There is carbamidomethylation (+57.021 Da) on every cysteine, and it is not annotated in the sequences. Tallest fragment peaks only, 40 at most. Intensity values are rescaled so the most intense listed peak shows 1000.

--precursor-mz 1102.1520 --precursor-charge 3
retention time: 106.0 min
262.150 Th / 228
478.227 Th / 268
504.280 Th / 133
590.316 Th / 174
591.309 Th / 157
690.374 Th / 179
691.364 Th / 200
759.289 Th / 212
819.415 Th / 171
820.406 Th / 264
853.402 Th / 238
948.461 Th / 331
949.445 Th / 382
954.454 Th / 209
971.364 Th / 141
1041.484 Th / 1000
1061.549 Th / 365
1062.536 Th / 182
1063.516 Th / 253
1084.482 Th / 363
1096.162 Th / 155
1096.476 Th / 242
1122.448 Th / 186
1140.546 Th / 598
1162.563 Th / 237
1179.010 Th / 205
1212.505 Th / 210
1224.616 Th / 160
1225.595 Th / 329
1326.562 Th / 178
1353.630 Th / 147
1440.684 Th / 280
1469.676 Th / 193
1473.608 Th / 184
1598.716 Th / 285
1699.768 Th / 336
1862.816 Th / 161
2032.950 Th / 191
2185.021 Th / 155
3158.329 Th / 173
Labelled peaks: {"y_5": 590.316, "y_6": 691.364, "b_6": 759.289, "y_7": 820.406, "y_8": 949.445, "b_8": 971.364, "y_9": 1062.536, "prec-H2O³⁺": 1096.162, "prec-NH3³⁺": 1096.476, "b_10": 1212.505, "y_10": 1225.595, "b_11": 1326.562, "y_11": 1353.630, "y_12": 1440.684, "b_12": 1473.608, "y_14-NH3": 1699.768, "b_26": 3158.329}
Possible identities:
#1 DNDEERPDLQNFDFESQYLEETSQ(+0.98)QVK (weak)
#2 DNDEERPDLQNFDFESQYLEETSQQ(+0.98)VK (very weak)
#3 DNDEERPDLQNFDFESQ(+0.98)YLEETSQQVK (very weak)
Neutral mass: 3303.434 Da

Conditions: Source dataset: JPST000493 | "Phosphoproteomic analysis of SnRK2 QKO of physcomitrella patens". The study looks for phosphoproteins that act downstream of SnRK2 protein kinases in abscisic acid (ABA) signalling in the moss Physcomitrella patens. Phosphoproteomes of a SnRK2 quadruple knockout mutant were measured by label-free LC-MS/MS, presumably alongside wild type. Conditions of this sample: organism: Physcomitrella patens. The proteins had been digested by trypsin. Data were collected on TripleTOF 5600.